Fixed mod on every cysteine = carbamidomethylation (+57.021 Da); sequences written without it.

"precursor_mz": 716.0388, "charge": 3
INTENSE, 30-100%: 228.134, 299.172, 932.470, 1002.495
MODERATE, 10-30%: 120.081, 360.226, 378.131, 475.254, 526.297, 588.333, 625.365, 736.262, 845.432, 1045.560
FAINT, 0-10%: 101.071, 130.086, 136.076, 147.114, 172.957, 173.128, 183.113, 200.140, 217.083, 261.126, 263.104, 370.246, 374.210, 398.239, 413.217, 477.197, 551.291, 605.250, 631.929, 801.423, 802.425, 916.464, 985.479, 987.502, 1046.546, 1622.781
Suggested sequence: LNAVQVFDDVLSEQLDNVK
P(correct): 0.99
Mods: none
Elemental formula: C94H152N24O33
Theoretical neutral mass: 2145.0954 Da
Matched intensity: 82%
Cleavages seen: 13 of 18
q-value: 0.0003
From protein: U-box domain-containing protein (Tb03.25B21.20, Q57XK6)
Observed mass: 2145.095 Da
Stretches of unproven order: L1-N2, F7-D9, E13-Q14, N17-V18
Interpreted peaks:
* 101.07 = Imm-Q
* 120.08 = Imm-F
* 130.09 = y(1)-NH3
* 147.11 = y(1)
* 200.14 = a(2)
* 217.08 = internal-SE
* 228.13 = b(2)
* 263.10 = internal-FD
* 299.17 = b(3)
* 360.23 = y(3)
* 370.25 = a(4)
* 378.13 = internal-FDD
* 398.24 = b(4)
* 413.22 = internal-NAVQ
* 475.25 = y(4)
* 477.20 = internal-VFDD
* 526.30 = b(5)
* 588.33 = y(5)
* 625.37 = b(6)
* 845.43 = y(7)
* 932.47 = y(8)
* 985.48 = b(9)-NH3
* 1002.50 = b(9)
* 1045.56 = y(9)

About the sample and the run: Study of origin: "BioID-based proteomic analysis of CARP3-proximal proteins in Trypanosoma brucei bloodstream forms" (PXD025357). Source organism: Trypanosoma brucei. Conditions of this sample: material: cells; time: bloodstream form. Digestion enzyme: trypsin. Spectra were acquired on Q Exactive. Where isotope peaks gave a fragment's charge, it was converted to its singly charged m/z.